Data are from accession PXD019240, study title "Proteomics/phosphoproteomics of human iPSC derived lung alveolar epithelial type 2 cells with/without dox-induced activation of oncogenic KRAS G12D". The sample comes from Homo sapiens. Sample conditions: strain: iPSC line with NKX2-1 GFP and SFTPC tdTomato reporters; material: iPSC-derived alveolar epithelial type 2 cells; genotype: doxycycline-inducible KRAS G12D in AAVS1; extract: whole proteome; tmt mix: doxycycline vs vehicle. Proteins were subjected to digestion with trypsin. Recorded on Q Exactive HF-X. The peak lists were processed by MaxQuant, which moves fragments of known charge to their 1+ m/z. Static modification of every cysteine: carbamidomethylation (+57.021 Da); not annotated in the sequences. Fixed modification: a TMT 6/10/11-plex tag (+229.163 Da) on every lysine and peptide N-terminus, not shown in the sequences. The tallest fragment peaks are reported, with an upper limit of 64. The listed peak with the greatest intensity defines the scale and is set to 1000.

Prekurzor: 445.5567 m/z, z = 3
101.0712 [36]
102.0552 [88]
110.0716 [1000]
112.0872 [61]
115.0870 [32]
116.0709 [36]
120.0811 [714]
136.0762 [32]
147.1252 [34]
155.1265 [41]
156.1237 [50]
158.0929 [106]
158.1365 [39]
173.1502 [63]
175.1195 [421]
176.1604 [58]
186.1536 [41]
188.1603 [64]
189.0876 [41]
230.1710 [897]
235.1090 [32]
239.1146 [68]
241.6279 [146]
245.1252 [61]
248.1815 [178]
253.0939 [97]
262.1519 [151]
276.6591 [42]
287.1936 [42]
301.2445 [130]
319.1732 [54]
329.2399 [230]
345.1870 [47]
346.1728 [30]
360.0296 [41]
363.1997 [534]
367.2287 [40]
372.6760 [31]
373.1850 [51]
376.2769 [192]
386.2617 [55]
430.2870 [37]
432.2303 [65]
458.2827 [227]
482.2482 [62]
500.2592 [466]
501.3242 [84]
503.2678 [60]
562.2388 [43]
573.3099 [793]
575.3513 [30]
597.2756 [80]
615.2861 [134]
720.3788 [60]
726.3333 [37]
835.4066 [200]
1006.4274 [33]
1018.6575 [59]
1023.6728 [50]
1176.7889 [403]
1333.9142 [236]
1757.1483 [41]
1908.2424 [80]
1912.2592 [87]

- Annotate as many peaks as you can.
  [(102.06, "imm(E)"), (110.07, "imm(H)"), (112.09, "imm(R-NH3)"), (120.08, "imm(F)"), (158.09, "y1-NH3"), (175.12, "y1"), (189.09, "TS internal"), (230.17, "cleaved tag"), (239.11, "HT internal"), (241.63, "y4-H2O++"), (245.13, "y2-NH3"), (253.09, "DH internal"), (262.15, "y2"), (301.24, "a1"), (329.24, "b1"), (345.19, "y3-H2O"), (346.17, "y3-NH3"), (363.20, "y3"), (372.68, "y6-H2O++"), (430.29, "a2"), (458.28, "b2"), (482.25, "y4-H2O"), (500.26, "y4"), (573.31, "b3"), (597.28, "y5-H2O"), (615.29, "y5"), (720.38, "b4"), (835.41, "b5"), (1006.43, "y8")]

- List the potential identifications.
  VEDFDHTSR
Estimated confidence: very high, 99%